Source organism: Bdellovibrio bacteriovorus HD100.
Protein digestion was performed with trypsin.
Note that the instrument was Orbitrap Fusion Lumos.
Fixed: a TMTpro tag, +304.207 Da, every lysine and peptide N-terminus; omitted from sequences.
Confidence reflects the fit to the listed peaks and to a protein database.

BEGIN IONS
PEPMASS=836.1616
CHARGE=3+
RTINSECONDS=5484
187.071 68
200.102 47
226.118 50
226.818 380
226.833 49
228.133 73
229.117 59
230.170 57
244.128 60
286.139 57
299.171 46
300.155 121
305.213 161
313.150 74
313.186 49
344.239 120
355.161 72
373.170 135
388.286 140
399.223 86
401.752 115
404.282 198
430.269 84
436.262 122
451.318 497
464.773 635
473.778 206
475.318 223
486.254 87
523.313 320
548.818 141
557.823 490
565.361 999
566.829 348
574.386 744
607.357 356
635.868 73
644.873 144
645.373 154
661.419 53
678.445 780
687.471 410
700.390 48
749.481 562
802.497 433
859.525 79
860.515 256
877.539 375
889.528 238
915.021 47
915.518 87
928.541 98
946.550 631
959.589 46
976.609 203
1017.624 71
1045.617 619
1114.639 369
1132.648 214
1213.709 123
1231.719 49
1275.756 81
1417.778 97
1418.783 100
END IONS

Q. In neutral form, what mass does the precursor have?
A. Applying (m/z − 1.00728) × 3 yields 2505.463 Da.

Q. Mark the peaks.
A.
y1 +K: 451.318
y2 +N: 565.361
y3 +L: 678.445
y4 +A: 749.481
y5 +Q: 877.539
y6 +V: 976.609
y9 +GEL: 1275.756
b1 +V: 404.282
b2 +A: 475.318
b3 +V: 574.386
b4 +L: 687.471
b5 +D: 802.497
b6 +S: 889.528
b7 +G: 946.550
b8 +V: 1045.617
b9 +S: 1132.648
b10 +V: 1231.719
b12 +GE: 1417.778
y3-NH3: 661.419
y5-NH3: 860.515
y6-NH3: 959.589
b7-H2O: 928.541
b9-H2O: 1114.639
b10-H2O: 1213.709
a8: 1017.624
internal-GE: 187.071
internal-QA: 200.102
internal-SGV-H2O: 226.118
internal-VQ: 228.133
internal-LD: 229.117
internal-SGV: 244.128
internal-VGE: 286.139
internal-VQA: 299.171
internal-GEL: 300.155
internal-QAL: 313.186
internal-LDSG: 373.170
internal-AVLD: 399.223
whole tag: 305.213
b12 13C: 1418.783

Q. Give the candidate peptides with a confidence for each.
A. VAVLDSGVSVGELVQALNK
Reliability: 0.99
Other candidates: none